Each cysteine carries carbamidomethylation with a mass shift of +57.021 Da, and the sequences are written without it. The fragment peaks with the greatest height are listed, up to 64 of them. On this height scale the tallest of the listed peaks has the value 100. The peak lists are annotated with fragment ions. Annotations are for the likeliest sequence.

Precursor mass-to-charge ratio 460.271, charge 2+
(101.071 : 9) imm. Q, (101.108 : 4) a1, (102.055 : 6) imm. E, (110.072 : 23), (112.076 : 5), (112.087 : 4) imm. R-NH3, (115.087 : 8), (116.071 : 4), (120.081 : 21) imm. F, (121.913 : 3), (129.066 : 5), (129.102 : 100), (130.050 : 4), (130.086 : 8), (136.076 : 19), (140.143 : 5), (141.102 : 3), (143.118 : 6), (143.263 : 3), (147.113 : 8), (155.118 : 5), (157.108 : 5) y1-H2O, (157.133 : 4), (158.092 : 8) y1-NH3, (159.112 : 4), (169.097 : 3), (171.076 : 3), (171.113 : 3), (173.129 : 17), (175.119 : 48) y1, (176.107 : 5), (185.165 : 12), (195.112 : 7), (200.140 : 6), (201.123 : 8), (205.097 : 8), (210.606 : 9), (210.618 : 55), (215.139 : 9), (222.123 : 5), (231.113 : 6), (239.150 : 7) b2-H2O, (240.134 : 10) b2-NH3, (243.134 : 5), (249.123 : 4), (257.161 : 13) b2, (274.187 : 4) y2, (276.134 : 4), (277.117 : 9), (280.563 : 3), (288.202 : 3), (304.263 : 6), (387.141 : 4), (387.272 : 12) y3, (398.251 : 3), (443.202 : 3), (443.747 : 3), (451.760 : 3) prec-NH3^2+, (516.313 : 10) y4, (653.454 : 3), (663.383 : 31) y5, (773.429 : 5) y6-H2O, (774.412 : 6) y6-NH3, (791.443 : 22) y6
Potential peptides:
1) KQFEIVR 0.99
Intensity explained: 35%

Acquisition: Species of origin: Macrostomum lignano. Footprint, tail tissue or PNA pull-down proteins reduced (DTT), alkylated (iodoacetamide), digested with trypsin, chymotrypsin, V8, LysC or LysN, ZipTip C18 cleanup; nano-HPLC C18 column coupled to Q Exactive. Sample conditions: strain: DV1. The digest was prepared with trypsin. Peptides were fragmented with HCD and the spectra were recorded on Q Exactive.